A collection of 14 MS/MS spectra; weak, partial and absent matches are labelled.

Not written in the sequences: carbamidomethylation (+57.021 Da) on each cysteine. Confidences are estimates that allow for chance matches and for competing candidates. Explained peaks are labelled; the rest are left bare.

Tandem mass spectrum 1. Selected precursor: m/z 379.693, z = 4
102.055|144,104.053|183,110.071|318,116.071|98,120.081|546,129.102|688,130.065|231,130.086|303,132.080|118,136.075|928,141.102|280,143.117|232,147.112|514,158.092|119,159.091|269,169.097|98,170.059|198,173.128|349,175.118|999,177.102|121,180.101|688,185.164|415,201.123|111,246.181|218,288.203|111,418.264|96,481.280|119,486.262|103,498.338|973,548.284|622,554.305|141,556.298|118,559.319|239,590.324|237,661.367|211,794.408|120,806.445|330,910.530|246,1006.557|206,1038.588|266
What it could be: unidentified

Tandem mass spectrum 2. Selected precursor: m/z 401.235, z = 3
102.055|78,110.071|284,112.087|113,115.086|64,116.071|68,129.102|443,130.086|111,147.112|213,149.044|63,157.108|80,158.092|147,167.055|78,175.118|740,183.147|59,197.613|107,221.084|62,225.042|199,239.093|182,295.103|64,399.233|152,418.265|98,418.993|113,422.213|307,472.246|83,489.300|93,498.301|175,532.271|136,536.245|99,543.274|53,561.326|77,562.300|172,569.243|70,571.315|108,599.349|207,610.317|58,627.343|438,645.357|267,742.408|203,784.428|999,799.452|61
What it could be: no confident match

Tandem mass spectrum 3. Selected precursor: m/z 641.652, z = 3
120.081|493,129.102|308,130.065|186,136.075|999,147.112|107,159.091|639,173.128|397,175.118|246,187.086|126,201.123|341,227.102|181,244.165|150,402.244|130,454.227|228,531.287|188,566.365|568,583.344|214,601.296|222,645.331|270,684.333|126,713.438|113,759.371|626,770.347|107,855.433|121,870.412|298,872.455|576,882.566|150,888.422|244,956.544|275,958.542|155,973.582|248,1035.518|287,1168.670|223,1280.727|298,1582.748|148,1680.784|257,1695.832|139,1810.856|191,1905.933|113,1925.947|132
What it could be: none found

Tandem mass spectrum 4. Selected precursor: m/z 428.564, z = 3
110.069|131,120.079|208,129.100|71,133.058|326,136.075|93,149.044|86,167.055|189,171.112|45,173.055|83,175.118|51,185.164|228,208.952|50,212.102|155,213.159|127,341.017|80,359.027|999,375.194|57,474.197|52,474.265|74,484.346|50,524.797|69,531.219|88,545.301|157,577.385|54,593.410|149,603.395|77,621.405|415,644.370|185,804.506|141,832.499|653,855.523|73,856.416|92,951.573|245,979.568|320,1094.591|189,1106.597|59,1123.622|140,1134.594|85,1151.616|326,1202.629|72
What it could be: no peptide assigned

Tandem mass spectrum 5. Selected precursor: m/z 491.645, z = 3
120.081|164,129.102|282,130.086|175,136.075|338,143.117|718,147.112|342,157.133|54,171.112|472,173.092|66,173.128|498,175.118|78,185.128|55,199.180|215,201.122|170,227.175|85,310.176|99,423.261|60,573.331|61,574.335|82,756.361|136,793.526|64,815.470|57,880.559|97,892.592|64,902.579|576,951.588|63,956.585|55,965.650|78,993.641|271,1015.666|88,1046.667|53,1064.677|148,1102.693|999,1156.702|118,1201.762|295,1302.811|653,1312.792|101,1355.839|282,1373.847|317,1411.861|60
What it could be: not identified

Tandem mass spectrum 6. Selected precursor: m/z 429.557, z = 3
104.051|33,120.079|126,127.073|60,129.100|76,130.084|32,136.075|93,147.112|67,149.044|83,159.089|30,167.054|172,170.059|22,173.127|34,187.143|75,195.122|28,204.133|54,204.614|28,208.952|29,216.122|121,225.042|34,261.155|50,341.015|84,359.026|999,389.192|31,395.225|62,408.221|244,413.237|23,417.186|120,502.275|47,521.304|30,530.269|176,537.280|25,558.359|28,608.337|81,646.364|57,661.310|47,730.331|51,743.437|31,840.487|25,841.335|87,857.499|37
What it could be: unidentified

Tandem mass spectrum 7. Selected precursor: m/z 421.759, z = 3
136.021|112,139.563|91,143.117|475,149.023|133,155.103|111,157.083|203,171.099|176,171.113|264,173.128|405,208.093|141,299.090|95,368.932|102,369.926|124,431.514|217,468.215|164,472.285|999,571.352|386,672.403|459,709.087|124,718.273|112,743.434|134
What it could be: unassigned

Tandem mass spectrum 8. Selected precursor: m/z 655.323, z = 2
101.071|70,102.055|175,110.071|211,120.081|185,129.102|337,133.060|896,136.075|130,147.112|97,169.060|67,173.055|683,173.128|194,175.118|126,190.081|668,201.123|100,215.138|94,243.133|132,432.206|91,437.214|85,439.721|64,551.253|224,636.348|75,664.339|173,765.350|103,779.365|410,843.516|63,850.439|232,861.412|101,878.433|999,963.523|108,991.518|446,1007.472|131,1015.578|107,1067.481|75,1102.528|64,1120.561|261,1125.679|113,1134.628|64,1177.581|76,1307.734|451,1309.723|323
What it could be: unassigned

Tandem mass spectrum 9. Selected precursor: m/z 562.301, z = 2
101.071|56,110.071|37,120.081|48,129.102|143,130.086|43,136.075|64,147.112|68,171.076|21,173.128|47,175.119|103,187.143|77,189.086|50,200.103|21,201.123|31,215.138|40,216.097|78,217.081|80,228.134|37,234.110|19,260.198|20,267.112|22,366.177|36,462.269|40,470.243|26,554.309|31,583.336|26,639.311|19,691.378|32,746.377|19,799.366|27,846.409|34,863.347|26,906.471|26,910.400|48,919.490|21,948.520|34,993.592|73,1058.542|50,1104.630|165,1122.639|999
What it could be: no reliable match

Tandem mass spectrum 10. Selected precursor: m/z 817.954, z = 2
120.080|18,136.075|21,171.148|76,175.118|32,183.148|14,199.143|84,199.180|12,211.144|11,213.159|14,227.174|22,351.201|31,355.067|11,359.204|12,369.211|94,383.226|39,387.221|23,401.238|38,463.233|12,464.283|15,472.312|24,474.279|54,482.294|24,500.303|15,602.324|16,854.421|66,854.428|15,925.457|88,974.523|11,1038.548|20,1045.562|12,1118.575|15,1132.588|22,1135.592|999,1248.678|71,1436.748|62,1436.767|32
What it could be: unidentified

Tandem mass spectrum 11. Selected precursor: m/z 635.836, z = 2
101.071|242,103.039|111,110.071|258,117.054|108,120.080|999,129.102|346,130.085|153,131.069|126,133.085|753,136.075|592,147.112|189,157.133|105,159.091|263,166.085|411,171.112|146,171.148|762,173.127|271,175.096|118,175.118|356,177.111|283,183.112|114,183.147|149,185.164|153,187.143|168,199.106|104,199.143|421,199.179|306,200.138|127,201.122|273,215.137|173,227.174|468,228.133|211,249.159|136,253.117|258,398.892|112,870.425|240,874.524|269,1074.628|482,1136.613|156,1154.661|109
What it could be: unknown

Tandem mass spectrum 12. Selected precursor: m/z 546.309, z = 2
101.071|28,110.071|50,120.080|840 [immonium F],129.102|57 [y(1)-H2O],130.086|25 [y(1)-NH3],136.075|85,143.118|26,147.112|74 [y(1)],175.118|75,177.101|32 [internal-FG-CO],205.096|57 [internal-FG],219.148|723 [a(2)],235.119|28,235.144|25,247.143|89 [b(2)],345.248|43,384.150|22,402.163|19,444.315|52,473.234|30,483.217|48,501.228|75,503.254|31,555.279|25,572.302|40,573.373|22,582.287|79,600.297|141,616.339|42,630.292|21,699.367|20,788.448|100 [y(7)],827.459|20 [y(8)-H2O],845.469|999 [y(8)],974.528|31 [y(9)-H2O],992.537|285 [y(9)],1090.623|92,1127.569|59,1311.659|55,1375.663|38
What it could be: {"VFGPSSLKEK": "85%"}

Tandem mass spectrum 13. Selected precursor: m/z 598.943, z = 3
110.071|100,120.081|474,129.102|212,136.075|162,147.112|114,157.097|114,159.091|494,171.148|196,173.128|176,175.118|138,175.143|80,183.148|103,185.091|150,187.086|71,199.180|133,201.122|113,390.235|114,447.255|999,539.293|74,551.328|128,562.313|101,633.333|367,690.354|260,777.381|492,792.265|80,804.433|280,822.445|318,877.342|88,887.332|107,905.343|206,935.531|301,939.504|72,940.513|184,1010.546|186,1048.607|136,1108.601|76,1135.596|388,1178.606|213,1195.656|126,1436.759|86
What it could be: unassigned

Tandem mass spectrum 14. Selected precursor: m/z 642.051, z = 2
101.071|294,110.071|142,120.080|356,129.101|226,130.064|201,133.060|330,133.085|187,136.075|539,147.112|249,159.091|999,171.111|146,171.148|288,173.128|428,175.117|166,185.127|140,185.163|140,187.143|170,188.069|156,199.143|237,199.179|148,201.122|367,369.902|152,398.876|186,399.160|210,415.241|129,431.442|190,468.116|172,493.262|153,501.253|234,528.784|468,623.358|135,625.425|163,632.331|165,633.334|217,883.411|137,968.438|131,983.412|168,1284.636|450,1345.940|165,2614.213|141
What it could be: no reliable match

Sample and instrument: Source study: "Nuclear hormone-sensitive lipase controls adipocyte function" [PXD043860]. The sample originates from Homo sapiens. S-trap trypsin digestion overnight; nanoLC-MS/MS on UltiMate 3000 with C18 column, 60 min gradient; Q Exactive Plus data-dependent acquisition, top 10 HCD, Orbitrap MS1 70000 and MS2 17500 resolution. Protease for the digest: trypsin. Fragments with a clear isotope pattern were recalculated as singly charged ions.